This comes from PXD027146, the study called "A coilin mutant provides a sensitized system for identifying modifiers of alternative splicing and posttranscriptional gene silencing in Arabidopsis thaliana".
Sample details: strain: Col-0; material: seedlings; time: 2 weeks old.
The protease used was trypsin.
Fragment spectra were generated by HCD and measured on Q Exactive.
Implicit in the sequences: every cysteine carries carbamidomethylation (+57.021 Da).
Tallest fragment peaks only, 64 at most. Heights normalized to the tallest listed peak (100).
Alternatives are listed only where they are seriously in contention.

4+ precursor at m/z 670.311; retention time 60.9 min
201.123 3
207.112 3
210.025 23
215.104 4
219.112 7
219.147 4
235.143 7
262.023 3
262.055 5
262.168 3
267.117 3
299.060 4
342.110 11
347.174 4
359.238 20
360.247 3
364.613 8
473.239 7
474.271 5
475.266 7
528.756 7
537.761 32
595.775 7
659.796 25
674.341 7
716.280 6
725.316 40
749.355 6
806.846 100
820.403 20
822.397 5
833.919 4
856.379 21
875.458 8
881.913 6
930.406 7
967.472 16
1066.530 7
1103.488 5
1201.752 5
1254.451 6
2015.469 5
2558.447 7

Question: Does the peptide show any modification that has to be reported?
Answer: No, none.

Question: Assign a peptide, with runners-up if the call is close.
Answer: VDMKAGFAFVYMEDERDAEDAIR
Estimated probability: 99%

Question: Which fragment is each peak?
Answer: y3 (359.24); y4 (474.27); y6 (674.34); y8++ (473.24); y9++ (537.76); y11++ (659.80); y12++ (725.32); y13++ (806.85); y14++ (856.38); b2 (215.10); b7 (749.36); b8 (820.40); b9 (967.47); b10 (1066.53); y9-H2O++ (528.76); internal-FA (219.11)